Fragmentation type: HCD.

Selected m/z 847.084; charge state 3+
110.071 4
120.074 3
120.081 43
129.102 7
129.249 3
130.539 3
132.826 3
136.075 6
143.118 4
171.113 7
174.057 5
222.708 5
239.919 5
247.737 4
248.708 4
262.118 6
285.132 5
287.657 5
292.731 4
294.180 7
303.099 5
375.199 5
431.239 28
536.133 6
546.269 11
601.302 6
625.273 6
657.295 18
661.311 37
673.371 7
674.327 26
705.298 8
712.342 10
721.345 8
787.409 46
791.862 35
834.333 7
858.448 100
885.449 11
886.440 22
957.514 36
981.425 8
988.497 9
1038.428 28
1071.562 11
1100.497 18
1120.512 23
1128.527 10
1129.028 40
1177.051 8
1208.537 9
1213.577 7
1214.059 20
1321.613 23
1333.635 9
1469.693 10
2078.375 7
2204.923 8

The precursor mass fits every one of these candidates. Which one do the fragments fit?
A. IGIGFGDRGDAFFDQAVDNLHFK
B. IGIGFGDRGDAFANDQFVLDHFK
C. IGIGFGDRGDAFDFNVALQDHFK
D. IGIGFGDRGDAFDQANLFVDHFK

C
The counts of b and y ions that match are 8 for A, 8 for B, 16 for C and 10 for D.

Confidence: confident
Fragment ions: Imm-H at 110.071 | Imm-F at 120.081 | y_1-H2O at 129.102 | a_2 at 143.118 | b_2 at 171.113 | int FN at 262.118 | int HF at 285.132 | y_2 at 294.180 | y_3 at 431.239 | y_4 at 546.269 | y_10-NH3²⁺ at 601.302 | y_5-NH3 at 657.295 | b_13²⁺ at 661.311 | y_5 at 674.327 | y_6 at 787.409 | b_15²⁺ at 791.862 | y_7 at 858.448 | y_8 at 957.514 | b_10 at 988.497 | y_9 at 1071.562 | y_20²⁺ at 1128.527 | y_22²⁺ at 1213.577 | b_13 at 1321.613 | y_11 at 1333.635